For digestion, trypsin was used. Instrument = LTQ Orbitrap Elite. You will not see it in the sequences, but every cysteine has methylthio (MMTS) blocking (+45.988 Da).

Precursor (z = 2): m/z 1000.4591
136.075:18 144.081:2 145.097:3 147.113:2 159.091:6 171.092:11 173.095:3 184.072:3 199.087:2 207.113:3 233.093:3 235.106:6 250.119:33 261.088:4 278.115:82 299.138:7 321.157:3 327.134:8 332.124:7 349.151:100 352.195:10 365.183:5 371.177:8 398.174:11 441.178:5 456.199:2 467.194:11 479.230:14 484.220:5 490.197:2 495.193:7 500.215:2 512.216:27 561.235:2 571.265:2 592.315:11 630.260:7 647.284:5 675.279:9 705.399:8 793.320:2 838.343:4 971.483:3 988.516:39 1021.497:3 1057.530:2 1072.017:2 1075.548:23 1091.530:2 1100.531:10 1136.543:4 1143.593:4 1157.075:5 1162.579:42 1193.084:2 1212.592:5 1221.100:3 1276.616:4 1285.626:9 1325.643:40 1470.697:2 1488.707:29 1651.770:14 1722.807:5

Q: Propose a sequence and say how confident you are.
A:
* NYAYYYSSPADIINSMK (prob. 99%)

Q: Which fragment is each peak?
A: 147.11 [y1], 365.18 [y3], 479.23 [y4], 592.32 [y5], 705.40 [y6], 988.52 [y9], 1075.55 [y10], 1162.58 [y11], 1325.64 [y12], 1488.71 [y13], 1651.77 [y14], 1722.81 [y15], 278.12 [b2], 349.15 [b3], 512.22 [b4], 675.28 [b5], 838.34 [b6], 971.48 [y9-NH3], 1057.53 [y10-H2O], 1470.70 [y13-H2O], 261.09 [b2-NH3], 332.12 [b3-NH3], 495.19 [b4-NH3], 250.12 [a2], 321.16 [a3], 484.22 [a4], 647.28 [a5], 207.11 [YA-CO internal], 235.11 [YA internal], 299.14 [YY-CO internal], 327.13 [YY internal], 398.17 [YAY internal], 490.20 [YYY internal], 561.24 [YAYY internal], 136.08 [imm Y]

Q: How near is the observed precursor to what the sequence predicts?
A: Theoretical m/z 1000.4589; mass error +0.2 ppm.